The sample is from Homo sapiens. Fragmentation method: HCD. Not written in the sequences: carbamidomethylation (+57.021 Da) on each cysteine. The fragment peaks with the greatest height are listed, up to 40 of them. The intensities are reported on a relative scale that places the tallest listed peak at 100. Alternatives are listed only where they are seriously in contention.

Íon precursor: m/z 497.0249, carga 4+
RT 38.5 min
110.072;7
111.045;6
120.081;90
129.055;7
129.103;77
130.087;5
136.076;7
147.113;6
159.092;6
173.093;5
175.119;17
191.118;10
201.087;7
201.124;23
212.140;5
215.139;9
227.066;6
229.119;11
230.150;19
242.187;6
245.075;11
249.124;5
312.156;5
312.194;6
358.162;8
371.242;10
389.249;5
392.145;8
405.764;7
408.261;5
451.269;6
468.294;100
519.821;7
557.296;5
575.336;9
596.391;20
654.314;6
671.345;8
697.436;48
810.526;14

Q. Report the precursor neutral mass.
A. 1984.070 Da, the result of (m/z minus 1.00728) times 4.

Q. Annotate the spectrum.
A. {"468.294": "y4", "120.081": "imm. F", "697.436": "y6", "201.124": "int DI-CO", "596.391": "y5", "230.150": "int TK", "175.119": "y1", "810.526": "y7", "229.119": "int DI", "245.075": "int ED", "371.242": "y3", "215.139": "int IT", "575.336": "y10-H2O²⁺", "358.162": "int EDI", "671.345": "b6", "392.145": "int FED", "201.087": "int AE", "519.821": "y9²⁺", "405.764": "y7²⁺", "227.066": "int ED-H2O", "451.269": "y4-NH3", "242.187": "b2", "654.314": "b6-NH3", "173.093": "int AE-CO", "212.140": "int TK-H2O", "557.296": "b5"}

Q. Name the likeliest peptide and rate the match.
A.
- LKAEDNFEDIITKPPVR, probability 99%

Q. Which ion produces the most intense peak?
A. The signal at m/z 468.294 is annotated y4: the last 4 residues (PPVR), charge 1+.

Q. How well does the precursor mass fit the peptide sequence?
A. With a calculated m/z of 497.0230, the error comes to +3.8 ppm.

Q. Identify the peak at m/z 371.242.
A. m/z 371.242 is assigned as y3, that is, the last 3 residues (PVR), charge 1+.